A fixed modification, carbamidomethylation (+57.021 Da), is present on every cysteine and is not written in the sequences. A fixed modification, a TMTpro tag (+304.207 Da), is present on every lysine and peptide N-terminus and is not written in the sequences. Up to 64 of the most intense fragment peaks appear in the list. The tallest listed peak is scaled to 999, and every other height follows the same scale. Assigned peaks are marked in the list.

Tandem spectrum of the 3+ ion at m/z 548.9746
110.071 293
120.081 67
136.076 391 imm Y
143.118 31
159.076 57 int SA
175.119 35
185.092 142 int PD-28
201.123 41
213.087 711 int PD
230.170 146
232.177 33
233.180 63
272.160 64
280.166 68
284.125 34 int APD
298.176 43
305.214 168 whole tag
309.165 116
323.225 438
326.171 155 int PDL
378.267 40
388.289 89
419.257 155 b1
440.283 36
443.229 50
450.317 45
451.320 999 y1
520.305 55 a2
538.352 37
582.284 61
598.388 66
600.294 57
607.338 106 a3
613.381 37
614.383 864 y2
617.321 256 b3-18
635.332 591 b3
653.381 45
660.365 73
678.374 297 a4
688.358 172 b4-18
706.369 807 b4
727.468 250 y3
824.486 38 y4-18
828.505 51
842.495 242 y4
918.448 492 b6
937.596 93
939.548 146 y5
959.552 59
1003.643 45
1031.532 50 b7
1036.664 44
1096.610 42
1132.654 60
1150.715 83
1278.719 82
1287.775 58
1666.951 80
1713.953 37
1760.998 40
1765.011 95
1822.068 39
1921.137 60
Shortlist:
  NESAPDLYK, almost certain
PTMs: only the fixed ones
Molecular formula: C61[13C]14H119N13[15N]4O23
Calculated mass: 1643.9016 Da
Error: +0.2 ppm
Matched intensity: 70%
Bond coverage: 7 of 8
Order not fixed by the main ion series: E2-S3

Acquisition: Sample species: Rattus norvegicus. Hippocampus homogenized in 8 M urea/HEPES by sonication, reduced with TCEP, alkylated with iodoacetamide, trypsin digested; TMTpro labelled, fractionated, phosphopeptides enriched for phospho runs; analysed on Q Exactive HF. Recorded for this sample: material: hippocampus; time: young adult (8 weeks old at start); tmt mix: ethanol gavage and water gavage rats; fraction: 20. Enzyme: trypsin. Mass spectrometer used: Q Exactive HF.